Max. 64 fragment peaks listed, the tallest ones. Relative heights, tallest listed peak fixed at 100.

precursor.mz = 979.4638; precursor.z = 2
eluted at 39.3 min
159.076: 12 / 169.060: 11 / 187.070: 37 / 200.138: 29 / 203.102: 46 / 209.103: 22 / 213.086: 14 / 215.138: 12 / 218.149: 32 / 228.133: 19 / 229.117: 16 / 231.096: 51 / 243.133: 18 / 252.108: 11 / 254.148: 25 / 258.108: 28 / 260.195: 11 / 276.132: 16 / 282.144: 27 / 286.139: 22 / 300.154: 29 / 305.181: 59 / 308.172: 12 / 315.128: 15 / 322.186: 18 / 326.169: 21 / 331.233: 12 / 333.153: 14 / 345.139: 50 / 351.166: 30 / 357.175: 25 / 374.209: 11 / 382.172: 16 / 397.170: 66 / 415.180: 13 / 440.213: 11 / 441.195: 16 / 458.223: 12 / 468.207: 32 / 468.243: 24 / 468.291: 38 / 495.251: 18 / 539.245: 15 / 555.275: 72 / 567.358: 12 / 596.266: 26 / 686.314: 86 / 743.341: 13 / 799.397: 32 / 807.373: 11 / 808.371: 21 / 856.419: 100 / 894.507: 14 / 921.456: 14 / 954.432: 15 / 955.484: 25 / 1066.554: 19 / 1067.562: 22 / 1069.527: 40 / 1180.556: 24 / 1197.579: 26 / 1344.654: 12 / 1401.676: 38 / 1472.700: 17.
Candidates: {"EGLDAAGFQNVGIMSYSAK": "almost certain"}
PTMs: none; Theoretical neutral mass: 1956.9251 Da; Bonds covered: 16 of 18; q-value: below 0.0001; Protein: Delta-aminolevulinic acid dehydratase (Fjoh_0957, A5FLC6); Species: Flavobacterium johnsoniae; Order not fixed by the main ion series: E1-G2, A18-K19
Ions assigned:
- a2+, 159.076
- b2-H2O+, 169.060
- b2+, 187.070
- y2-H2O+, 200.138
- y2+, 218.149
- int LD, 229.117
- int DAA, 258.108
- int FQ, 276.132
- b3-H2O+, 282.144
- int GLD, 286.139
- b3+, 300.154
- y3+, 305.181
- int DAAG, 315.128
- int GFQ, 333.153
- int GLDA, 357.175
- b4-H2O+, 397.170
- b4+, 415.180
- b5-H2O+, 468.207
- y4+, 468.243
- b6-H2O+, 539.245
- y5+, 555.275
- b7-H2O+, 596.266
- y6+, 686.314
- y7+, 799.397
- y8+, 856.419
- y9+, 955.484
- y10+, 1069.527
- y11-NH3+, 1180.556
- y11+, 1197.579
- y12+, 1344.654
- y13+, 1401.676
- y14+, 1472.700

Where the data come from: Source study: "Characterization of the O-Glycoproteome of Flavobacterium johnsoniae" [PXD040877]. Species: Flavobacterium johnsoniae UW101. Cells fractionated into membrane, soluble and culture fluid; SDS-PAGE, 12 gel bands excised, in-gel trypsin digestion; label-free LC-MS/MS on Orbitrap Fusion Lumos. Conditions of this sample: strain: UW101; material: soluble fraction; extract: SDS-PAGE gel bands, trypsin digest. Protease: trypsin. Data acquired on Orbitrap Fusion Lumos.